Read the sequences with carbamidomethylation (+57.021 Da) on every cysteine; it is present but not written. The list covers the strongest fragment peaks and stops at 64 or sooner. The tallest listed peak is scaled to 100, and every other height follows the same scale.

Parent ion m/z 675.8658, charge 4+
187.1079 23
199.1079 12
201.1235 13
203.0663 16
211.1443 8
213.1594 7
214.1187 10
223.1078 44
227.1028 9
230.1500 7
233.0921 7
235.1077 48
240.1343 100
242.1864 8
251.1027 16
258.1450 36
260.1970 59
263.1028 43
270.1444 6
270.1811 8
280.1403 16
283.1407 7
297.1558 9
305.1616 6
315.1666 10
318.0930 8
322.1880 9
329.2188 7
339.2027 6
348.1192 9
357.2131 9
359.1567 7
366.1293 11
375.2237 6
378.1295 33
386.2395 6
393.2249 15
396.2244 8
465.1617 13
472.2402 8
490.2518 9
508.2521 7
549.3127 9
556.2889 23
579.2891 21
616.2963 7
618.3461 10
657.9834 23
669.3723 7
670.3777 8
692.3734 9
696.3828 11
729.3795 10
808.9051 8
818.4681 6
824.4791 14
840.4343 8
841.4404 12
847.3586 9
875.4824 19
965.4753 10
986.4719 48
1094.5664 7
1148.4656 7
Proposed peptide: GSIVGVGTGSTVNHFIDALGSIKDDIK
Chance of being right: 0.90
Lower-ranked matches: n/a
Theoretical neutral mass: 2699.4130 Da
Precursor error: +7.8 ppm
Matched intensity: 36%
Cleavages seen: 9 of 26
Protein match: Ribose-5-phosphate isomerase A (rpiA, A0ABR9Z2J3)
Protein positions: 21-47
Species: Vibrio anguillarum
Order taken from the database: G1-I3, G5-V6, G7-L19, S21-I22, I26-K27
Explained peaks: y2 (260.1970), y3 (375.2237), y4 (490.2518), y5 (618.3461), y7 (818.4681), y8 (875.4824), y21^2 (1094.5664), b3 (258.1450), b4 (357.2131), y2-H2O (242.1864), y4-H2O (472.2402), b3-H2O (240.1343), b4-H2O (339.2027), b5-H2O (396.2244), a3 (230.1500), a4 (329.2188), internal-GVG (214.1187), internal-IVG (270.1811), internal-TVN-H2O (297.1558), internal-TVN (315.1666), internal-KDD (359.1567), internal-GSIK (386.2395)
Probably mixed in: YSDFDVPEEYRGDWDKFNLFR, 4+, precursor 675.31. Ions: b2 (251.1027), y2 (322.1880), b3 (366.1293), y4 (549.3127), y5 (696.3828), y6 (824.4791)

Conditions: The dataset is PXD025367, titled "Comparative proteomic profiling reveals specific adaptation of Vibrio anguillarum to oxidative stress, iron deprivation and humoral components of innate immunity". Sampled organism(s): Vibrio anguillarum. Enzyme: trypsin. MS2 spectra: HCD, acquired on Q Exactive.